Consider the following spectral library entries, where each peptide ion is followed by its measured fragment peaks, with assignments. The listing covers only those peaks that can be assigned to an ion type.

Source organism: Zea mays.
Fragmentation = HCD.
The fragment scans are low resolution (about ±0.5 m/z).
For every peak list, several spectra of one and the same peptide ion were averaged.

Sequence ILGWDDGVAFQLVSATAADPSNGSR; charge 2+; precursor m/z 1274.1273
-----
159.13 = 6 <immonium W>
175.17 = 6 <y1>
199.20 = 5 <a2>
227.21 = 6 <b2>
284.22 = 5 <b3>
301.33 = 4 <y3-H2O>
302.22 = 4 <y3-NH3>
433.31 = 4 <y4>
585.39 = 5 <b5>
599.46 = 8 <y6-H2O>
617.43 = 100 <y6>
618.45 = 15 <y6 13C>
700.43 = 5 <b6>
732.54 = 7 <y7>
757.46 = 4 <b7>
786.51 = 4 <y8-NH3>
803.47 = 7 <y8>
874.59 = 10 <y9>
975.64 = 13 <y10>
976.66 = 5 <y10 13C>
1133.66 = 32 <y12>
1134.61 = 6 <y12 13C>
1202.69 = 4 <b11>
1232.63 = 16 <y13>
1233.72 = 4 <y13 13C>
1345.74 = 12 <y14>
1346.76 = 4 <y14 13C>
1397.85 = 9 <b13-NH3>
1398.93 = 5 <b13-NH3 13C>
1473.91 = 9 <y15>
1620.91 = 9 <y16>
1621.99 = 3 <y16 13C>
1692.08 = 11 <y17>
1692.93 = 5 <y17 13C>
-----
ID confidence: confident, 99%

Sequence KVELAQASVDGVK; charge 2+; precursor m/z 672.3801
-----
147.12 = 45 <y1>
200.18 = 22 <a2>
210.16 = 15 <b2-H2O>
228.16 = 46 <b2>
246.17 = 14 <y2>
303.27 = 51 <y3>
339.32 = 14 <b3-H2O>
357.31 = 16 <b3>
418.34 = 28 <y4>
442.39 = 16 <a4>
453.32 = 11 <b4-NH3>
470.40 = 19 <b4>
499.35 = 13 <y5-H2O>
513.38 = 14 <a5>
517.41 = 12 <y5>
541.44 = 21 <b5>
604.40 = 34 <y6>
669.48 = 11 <b6>
675.43 = 42 <y7>
676.49 = 12 <y7 13C>
740.46 = 15 <b7>
786.51 = 24 <y8-NH3>
787.50 = 11 <y8-NH3 13C>
803.54 = 39 <y8>
827.62 = 9 <b8>
874.58 = 75 <y9>
875.59 = 19 <y9 13C>
987.64 = 46 <y10>
988.66 = 19 <y10 13C>
1041.64 = 19 <b10>
1042.58 = 10 <b10 13C>
1098.70 = 27 <b11>
1116.65 = 100 <y11>
1117.69 = 37 <y11 13C>
1197.73 = 14 <b12>
1215.72 = 44 <y12>
1216.78 = 17 <y12 13C>
-----
ID confidence: confident, 99%

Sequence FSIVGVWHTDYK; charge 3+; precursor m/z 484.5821
-----
147.11 = 39 <y1>
159.11 = 46 <immonium W>
207.16 = 63 <a2>
213.21 = 11 <y3^2+>
235.15 = 24 <b2>
292.25 = 17 <y2-H2O>
310.25 = 100 <y2>
425.24 = 35 <y3>
503.61 = 26 <y8^2+>
526.32 = 31 <y4>
527.38 = 11 <y4 13C>
663.42 = 48 <y5>
664.45 = 14 <y5 13C>
849.49 = 59 <y6>
850.53 = 21 <y6 13C>
987.68 = 8 <y8-H2O>
1005.59 = 58 <y8>
1006.50 = 32 <y8 13C>
1104.63 = 19 <y9>
-----
ID confidence: confident, 99%